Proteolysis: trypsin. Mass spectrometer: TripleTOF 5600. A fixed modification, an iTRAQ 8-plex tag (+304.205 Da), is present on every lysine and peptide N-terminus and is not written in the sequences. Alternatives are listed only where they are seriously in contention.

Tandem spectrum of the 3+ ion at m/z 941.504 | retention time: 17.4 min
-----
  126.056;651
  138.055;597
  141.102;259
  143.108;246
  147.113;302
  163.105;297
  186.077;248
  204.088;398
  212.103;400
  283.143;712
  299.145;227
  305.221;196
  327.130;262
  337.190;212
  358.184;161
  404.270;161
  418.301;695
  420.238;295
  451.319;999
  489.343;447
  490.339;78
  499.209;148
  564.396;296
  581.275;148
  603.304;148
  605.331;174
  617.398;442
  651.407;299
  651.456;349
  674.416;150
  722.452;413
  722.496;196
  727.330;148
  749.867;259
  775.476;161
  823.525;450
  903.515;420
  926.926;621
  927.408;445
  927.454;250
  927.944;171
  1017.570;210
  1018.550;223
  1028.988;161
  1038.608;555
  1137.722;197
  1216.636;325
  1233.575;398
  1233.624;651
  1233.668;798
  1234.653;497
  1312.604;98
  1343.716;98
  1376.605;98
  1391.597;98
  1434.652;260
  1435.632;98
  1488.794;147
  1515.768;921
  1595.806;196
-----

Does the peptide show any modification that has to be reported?
No, none.

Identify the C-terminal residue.
K, that is, lysine.

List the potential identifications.
IAQGTQNTDPNAVAVSQTASIK (confidence 99%)

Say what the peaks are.
451.319,y1 +K
564.396,y2 +I
823.525,y5 +TAS
1038.608,y7 +SQ
418.301,b1 +I
489.343,b2 +A
617.398,b3 +Q
674.416,b4 +G
775.476,b5 +T
903.515,b6 +Q
1017.570,b7 +N
1233.624,b9 +TD
1515.768,b12 +PNA
283.143,int(PNA)
327.130,int(DPN)